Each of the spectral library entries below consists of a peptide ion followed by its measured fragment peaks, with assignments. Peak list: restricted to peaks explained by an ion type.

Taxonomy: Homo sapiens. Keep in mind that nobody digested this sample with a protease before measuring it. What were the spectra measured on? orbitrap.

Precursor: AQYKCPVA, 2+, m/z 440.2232
136.08 999 imm. Y
183.08 942 b2-NH3
200.10 983 b2
286.18 492 y3
363.17 134 b3
389.19 214 y4
594.27 403 b5
691.33 338 b6
Chance of being right: 0.98

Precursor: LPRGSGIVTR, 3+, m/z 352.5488
158.09 47 y1-NH3
173.13 15 internal-VT-CO
175.12 207 y1
183.11 18 internal-VT-H2O
201.12 16 internal-VT
254.16 26 internal-PR
259.14 71 y2-NH3
276.17 177 y2
357.23 12 y3-H2O
358.21 15 y3-NH3
375.24 235 y3
455.24 68 internal-PRGSG
462.77 28 y9-H2O 2+
488.32 13 y4
540.33 188 a6
545.34 15 y5
551.29 14 b6-NH3
568.32 289 b6
632.37 28 y6
653.41 167 a7
671.39 13 y7-H2O
681.41 43 b7
689.40 160 y7
828.47 115 y8-NH3
845.50 61 y8
925.52 105 y9-NH3
942.55 999 y9
Chance of being right: 0.99

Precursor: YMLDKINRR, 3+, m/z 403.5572
136.08 999 imm. Y
158.09 21 y1-NH3
175.12 221 y1
244.13 56 internal-DK
267.12 219 a2
279.68 15 y4 2+
295.11 14 b2
428.24 97 y3-NH3
445.27 28 y3
448.78 19 y7-H2O 2+
512.33 18 internal-KINR
514.30 17 y8-H2O 2+
541.32 166 y4-NH3
558.35 32 y4
669.42 258 y5-NH3
686.44 839 y5
784.45 250 y6-NH3
801.47 322 y6
897.53 167 y7-NH3
914.55 791 y7
1028.57 117 y8-NH3
1045.60 802 y8
Chance of being right: 0.99

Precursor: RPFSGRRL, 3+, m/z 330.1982
120.08 999 imm. F
132.10 106 y1
237.14 64 b2-NH3
254.16 221 b2
401.23 63 b3
484.30 106 y4-NH3
571.33 139 y5-NH3
718.40 133 y6-NH3
815.45 182 y7-NH3
832.48 507 y7
840.47 62 b7-NH3
Chance of being right: 0.98

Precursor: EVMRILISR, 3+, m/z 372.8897
175.12 295 y1
201.12 339 a2
244.14 51 y2-H2O
245.13 156 y2-NH3
262.15 260 y2
288.15 47 internal-MR
315.18 91 b5 2+
342.15 55 b3-H2O
357.22 57 y3-H2O
358.21 27 y3-NH3
370.74 31 y6-NH3 2+
375.24 630 y3
488.32 240 y4
498.25 999 b4-H2O
514.32 32 internal-MRIL
601.40 143 y5
611.33 176 b5-H2O
724.42 51 b6-H2O
740.48 43 y6-NH3
757.51 237 y6
888.55 732 y7
987.61 125 y8
Chance of being right: 0.99